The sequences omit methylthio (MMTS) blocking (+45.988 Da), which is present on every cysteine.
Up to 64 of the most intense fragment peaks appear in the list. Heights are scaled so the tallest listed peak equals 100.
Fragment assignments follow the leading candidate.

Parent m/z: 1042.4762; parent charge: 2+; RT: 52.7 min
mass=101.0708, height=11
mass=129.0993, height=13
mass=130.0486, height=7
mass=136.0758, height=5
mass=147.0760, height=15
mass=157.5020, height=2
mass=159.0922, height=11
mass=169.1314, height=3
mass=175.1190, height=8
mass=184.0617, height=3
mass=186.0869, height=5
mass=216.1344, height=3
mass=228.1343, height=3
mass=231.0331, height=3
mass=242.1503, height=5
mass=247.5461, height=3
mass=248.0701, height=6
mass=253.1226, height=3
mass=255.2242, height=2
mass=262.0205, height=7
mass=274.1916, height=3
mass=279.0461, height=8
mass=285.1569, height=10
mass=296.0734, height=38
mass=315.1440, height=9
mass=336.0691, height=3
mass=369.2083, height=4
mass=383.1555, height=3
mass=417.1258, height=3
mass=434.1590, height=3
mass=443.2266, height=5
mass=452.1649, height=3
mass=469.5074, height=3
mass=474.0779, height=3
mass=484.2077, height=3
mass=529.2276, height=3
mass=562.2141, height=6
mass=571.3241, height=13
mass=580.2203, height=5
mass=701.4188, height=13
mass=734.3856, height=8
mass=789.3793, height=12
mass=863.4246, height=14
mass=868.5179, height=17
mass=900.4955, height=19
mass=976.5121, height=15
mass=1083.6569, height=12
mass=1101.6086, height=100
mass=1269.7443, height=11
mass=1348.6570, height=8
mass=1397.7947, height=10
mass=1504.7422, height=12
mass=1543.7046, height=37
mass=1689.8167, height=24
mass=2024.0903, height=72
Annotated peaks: 101.0708 -> Imm-Q, 130.0486 -> y1-NH3, 136.0758 -> Imm-Y, 147.0760 -> y1, 279.0461 -> y2-NH3, 285.1569 -> internal-GVQ, 296.0734 -> y2, 443.2266 -> internal-TQNV, 452.1649 -> y4, 571.3241 -> b5, 580.2203 -> y5, 734.3856 -> b6, 863.4246 -> b7, 976.5121 -> b8, 1348.6570 -> b11, 1504.7422 -> b13, 1689.8167 -> b15
Best match: KTQNVYELQEDGVQGVCQ
ID confidence: secure
Modified residues: only the fixed ones | Calculated monoisotopic mass: 2082.9350 Da | Precursor error: +1.3 ppm | Observed mass: 2082.938 Da | Peptide ends: one end was not made by the enzyme

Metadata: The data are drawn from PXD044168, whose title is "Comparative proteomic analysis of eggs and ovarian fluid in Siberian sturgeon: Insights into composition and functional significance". Taxon: Acipenser baerii. The protease used was trypsin. For these measurements the instrument was Orbitrap Exploris 480.